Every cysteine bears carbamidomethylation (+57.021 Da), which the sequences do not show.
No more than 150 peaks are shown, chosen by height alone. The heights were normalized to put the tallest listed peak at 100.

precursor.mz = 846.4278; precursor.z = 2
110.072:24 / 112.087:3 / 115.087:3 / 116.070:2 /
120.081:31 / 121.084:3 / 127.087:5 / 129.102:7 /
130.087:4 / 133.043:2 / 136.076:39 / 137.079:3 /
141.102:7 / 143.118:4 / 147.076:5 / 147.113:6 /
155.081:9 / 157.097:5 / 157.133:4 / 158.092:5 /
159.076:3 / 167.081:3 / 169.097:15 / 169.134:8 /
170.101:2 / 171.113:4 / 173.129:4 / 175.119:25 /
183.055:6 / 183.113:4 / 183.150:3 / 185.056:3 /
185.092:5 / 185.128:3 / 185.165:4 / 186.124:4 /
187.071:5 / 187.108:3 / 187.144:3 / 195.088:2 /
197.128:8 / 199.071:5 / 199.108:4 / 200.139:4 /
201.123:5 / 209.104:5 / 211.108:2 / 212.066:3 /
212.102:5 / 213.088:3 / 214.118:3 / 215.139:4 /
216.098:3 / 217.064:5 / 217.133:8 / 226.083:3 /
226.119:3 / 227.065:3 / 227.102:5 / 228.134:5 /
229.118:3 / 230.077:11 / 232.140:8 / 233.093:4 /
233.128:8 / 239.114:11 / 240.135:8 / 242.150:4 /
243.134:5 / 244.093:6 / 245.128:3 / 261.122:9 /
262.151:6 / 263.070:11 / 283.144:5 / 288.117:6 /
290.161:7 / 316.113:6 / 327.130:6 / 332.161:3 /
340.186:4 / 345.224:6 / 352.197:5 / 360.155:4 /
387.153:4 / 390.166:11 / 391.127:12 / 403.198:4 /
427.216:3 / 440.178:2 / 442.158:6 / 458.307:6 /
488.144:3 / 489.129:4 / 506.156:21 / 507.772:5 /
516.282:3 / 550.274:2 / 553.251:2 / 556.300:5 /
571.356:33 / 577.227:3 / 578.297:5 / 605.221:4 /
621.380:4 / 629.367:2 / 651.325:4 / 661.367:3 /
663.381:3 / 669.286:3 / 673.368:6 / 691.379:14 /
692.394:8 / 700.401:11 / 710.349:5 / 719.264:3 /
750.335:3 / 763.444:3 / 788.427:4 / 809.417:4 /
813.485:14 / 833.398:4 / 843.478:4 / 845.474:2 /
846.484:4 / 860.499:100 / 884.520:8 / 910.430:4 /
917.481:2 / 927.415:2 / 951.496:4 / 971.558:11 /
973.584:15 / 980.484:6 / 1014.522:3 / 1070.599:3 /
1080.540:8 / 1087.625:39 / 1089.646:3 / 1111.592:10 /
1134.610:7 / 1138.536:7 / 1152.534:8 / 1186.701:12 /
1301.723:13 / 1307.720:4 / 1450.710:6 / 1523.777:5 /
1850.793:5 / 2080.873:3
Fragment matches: y1 +R = 175.119 | y2 +G = 232.140 | y3 +L = 345.224 | y4 +L = 458.307 | y5 +Y = 621.380 | y7 +AA = 763.444 | y8 +P = 860.499 | y9 +I = 973.584 | y10 +N = 1087.625 | y11 +V = 1186.701 | y12 +D = 1301.723 | b2 +M(ox)D = 263.070 | b3 +Q = 391.127 | b4 +D = 506.156 | b5 +V = 605.221 | b6 +N = 719.264 | y1-NH3 = 158.092 | y8-NH3 = 843.478 | y10-NH3 = 1070.599 | b2-CH4SO = 199.071 | b3-CH4SO = 327.130 | b4-CH4SO = 442.158 | b4-H2O = 488.144 | b4-NH3 = 489.129 | a5 = 577.227 | PAA internal = 240.135 | PAAY internal = 403.198 | PAAYL internal = 516.282 | PAAYLL internal = 629.367 | Imm-R-NH3 = 112.087 | Imm-Y = 136.076 | Imm-Y 13C = 137.079
Suggested sequence: M(ox)DQDVNIPAAYLLGR, 99%
Calculated mass: 1690.8349 Da
Precursor error: +3.7 ppm
Matched intensity: 36%
Bond coverage: 12 of 14
Protein: PRADC1-like protein isoform X1 (LOC118276406, A0A9R0DF04)
Location: 160-174
Organism: Spodoptera frugiperda
Neutral mass: 1690.841 Da

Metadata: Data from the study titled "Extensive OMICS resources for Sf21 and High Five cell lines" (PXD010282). Organisms in this study: Spodoptera frugiperda and Trichoplusia ni. Sample conditions: strain: Sf21; material: cells; extract: tryptic peptides, high pH reversed-phase prefractionated; method: MaxQuant Andromeda peak list, HCD FTMS. The proteins underwent trypsin digestion. The software merged each recognised isotope cluster into one peak at charge 1.